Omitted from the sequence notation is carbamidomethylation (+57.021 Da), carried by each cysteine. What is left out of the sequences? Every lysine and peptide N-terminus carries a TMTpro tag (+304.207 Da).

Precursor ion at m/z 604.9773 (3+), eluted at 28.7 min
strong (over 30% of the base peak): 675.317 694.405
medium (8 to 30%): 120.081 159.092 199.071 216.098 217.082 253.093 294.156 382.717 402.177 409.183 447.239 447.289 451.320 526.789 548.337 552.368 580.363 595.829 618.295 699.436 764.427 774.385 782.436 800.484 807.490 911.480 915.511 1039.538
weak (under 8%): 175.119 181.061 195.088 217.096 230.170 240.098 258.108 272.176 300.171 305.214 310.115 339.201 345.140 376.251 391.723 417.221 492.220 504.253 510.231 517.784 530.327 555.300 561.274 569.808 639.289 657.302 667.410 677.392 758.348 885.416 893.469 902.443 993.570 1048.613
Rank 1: AATFSEQVGGGSGGAGR
Match confidence: 99%
Elemental formula: C69[13C]7H122N22[15N]2O27
Monoisotopic mass: 1811.9087 Da
Explained intensity: 47%
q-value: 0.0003
From protein: Synapsin-1 (Syn1, O88935)
Organism: Mus musculus
Measured neutral mass: 1811.910 Da
Peptide ends: one end was not made by the enzyme
Order not shown by the fragments: F4-S5, G13-G16
Ions assigned: 120.081 (imm(F)), 175.119 (y1), 199.071 (internal-SE-H2O), 217.082 (internal-SE), 240.098 (internal-EQ-H2O), 258.108 (internal-EQ), 305.214 (cleaved tag), 345.140 (internal-SEQ), 376.251 (b1), 417.221 (y5), 447.289 (b2), 504.253 (y6), 530.327 (b3-H2O), 548.337 (b3), 561.274 (y7), 618.295 (y8), 657.302 (y9-H2O), 675.317 (y9), 677.392 (b4-H2O), 764.427 (b5-H2O), 774.385 (y10), 782.436 (b5), 885.416 (y11-NH3), 893.469 (b6-H2O), 902.443 (y11), 911.480 (b6), 1039.538 (b7)

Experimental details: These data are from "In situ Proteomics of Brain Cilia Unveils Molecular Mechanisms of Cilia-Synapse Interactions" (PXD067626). The sample analysed here came from Mus musculus. Sample conditions: extract: streptavidin-enriched biotinylated proteins; fraction: fraction 5. The digest was prepared with trypsin. Precursor fragmentation: HCD.